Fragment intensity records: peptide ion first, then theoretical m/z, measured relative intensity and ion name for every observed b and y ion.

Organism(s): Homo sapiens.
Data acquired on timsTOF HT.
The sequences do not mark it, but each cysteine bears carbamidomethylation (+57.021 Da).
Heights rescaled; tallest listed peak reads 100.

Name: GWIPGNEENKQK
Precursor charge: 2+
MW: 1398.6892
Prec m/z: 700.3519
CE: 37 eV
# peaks
(244.108 41) = b2
(357.192 100) = b3
(646.352 76) = y5
(775.394 59) = y6
(889.437 32) = y7
(946.459 51) = y8
(1043.512 73) = y9

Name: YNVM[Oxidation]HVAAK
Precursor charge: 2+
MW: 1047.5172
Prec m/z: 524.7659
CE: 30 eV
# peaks
(377.182 27) = b3
(388.255 100) = y4
(661.276 56) = b5
(672.350 94) = y6
(771.418 27) = y7
(831.382 73) = b7
(885.461 33) = y8
(902.419 37) = b8

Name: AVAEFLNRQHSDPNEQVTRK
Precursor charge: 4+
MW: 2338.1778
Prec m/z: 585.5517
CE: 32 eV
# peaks
(303.214 84) = y2
(316.198 58) = y5++
(486.267 22) = y8++
(587.297 40) = y10++
(631.389 29) = y5
(655.826 90) = y11++
(684.836 85) = b12++
(719.855 29) = y12++
(733.363 100) = b13++
(745.388 44) = b7
(797.906 98) = y13++
(854.906 36) = b15++
(874.474 85) = y7
(901.489 84) = b8
(911.469 16) = y15++
(985.004 60) = y16++

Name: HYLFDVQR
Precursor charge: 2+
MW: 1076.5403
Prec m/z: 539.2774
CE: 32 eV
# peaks
(301.130 74) = b2
(303.178 8) = y2
(402.246 33) = y3
(414.214 28) = b3
(517.273 8) = y4
(561.282 9) = b4
(664.341 26) = y5
(676.309 32) = b5
(775.377 13) = b6
(777.425 100) = y6
(903.436 19) = b7
(940.489 88) = y7